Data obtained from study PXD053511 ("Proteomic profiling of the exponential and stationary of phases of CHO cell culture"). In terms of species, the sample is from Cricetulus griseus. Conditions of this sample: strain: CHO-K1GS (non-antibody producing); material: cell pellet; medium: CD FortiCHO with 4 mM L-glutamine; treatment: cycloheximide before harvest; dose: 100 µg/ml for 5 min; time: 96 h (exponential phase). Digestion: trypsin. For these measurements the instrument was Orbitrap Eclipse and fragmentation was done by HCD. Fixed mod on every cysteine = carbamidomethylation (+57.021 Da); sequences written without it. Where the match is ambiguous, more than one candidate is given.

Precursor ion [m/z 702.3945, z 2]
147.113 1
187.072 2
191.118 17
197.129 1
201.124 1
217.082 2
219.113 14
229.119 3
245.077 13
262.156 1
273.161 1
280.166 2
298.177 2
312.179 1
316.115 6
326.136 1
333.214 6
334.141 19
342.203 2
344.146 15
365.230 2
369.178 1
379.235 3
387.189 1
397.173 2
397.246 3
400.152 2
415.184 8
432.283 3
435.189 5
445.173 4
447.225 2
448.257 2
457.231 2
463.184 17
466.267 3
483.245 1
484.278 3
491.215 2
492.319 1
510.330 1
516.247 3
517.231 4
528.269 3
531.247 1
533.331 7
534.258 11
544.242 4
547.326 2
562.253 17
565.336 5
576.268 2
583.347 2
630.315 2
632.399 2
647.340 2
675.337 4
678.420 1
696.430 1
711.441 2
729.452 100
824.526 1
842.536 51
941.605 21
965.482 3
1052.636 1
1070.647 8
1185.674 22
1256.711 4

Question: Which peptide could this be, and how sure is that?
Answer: FADEVIPVTVSVK
Assignment confidence: high
Competing matches: none in contention

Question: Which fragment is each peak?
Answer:
| m/z | ion |
|---|---|
| 147.113 | y1 |
| 187.072 | int(AD) |
| 191.118 | a2 |
| 197.129 | int(PV) |
| 201.124 | int(VT) |
| 217.082 | int(DE-CO) |
| 219.113 | b2 |
| 229.119 | int(EV) |
| 245.077 | int(DE) |
| 280.166 | int(PVT-H2O) |
| 298.177 | int(PVT) |
| 316.115 | int(ADE) |
| 326.136 | int(DEV-H2O) |
| 333.214 | y3 |
| 334.141 | b3 |
| 342.203 | int(EVI) |
| 344.146 | int(DEV) |
| 365.230 | y7++ |
| 397.246 | int(PVTV) |
| 415.184 | int(ADEV) |
| 432.283 | y4 |
| 435.189 | a4 |
| 445.173 | b4-H2O |
| 457.231 | int(DEVI) |
| 463.184 | b4 |
| 484.278 | int(PVTVS) |
| 533.331 | y5 |
| 534.258 | a5 |
| 544.242 | b5-H2O |
| 562.253 | b5 |
| 583.347 | int(PVTVSV) |
| 632.399 | y6 |
| 647.340 | a6 |
| 675.337 | b6 |
| 711.441 | y7-H2O |
| 729.452 | y7 |
| 824.526 | y8-H2O |
| 842.536 | y8 |
| 941.605 | y9 |
| 1052.636 | y10-H2O |
| 1070.647 | y10 |
| 1185.674 | y11 |
| 1256.711 | y12 |

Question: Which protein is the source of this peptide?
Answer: Acetyl-CoA acetyltransferase, mitochondrial (Acat1, G3I0C8), residues 228 to 240.